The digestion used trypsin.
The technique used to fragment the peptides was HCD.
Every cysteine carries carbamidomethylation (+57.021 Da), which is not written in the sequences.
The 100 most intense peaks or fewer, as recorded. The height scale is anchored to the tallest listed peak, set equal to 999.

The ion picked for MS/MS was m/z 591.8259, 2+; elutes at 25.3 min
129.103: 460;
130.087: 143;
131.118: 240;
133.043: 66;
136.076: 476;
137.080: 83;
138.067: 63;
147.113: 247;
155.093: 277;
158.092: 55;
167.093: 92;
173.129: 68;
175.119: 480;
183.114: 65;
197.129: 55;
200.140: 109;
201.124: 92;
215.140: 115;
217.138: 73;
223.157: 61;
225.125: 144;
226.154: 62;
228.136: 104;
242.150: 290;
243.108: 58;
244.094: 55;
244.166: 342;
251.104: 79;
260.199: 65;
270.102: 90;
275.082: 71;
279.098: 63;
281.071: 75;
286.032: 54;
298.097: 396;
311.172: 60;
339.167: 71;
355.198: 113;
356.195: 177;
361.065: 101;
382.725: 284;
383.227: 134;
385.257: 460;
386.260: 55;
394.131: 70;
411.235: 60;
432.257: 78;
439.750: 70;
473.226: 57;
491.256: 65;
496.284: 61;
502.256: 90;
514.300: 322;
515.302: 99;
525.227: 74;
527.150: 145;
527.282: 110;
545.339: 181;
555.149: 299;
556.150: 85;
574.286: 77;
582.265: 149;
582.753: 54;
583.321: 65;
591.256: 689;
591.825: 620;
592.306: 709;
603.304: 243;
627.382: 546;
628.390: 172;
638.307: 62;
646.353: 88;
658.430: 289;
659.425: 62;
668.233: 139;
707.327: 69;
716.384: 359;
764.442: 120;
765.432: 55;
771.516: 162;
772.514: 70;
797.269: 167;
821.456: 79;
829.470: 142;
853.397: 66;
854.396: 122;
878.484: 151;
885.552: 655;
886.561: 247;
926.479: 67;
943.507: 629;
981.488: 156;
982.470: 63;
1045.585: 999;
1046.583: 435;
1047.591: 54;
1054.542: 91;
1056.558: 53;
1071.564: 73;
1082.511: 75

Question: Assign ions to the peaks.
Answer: imm C(cam) = 133.043; y1-NH3+ = 158.092; y1+ = 175.119; a2+ = 270.102; b2+ = 298.097; b3-H2O+ = 394.131; y4+ = 432.257; y9-H2O++ = 514.300; b4+ = 525.227; y5+ = 545.339; precursor-NH3++ = 583.321; precursor++ = 591.825; b5+ = 638.307; y6+ = 658.430; y7+ = 771.516; y7+ iso1 = 772.514; y8+ = 885.552; y8+ iso1 = 886.561; y9+ = 1045.585; y9+ iso1 = 1046.583; y9+ iso2 = 1047.591

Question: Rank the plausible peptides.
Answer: HCNLLLTGVR
ID confidence: confident, 99%

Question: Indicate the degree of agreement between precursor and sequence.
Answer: A theoretical m/z of 591.8242 puts the error at +2.8 ppm.

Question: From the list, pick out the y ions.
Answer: y1, y4, y5, y6, y7, y8 and y9.

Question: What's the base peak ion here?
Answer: It is y9+ at m/z 1045.585: the last 9 residues (CNLLLTGVR), charge 1+.

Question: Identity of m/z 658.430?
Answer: The peak at m/z 658.430 belongs to y6+, i.e. the last 6 residues (LLTGVR), charge 1+.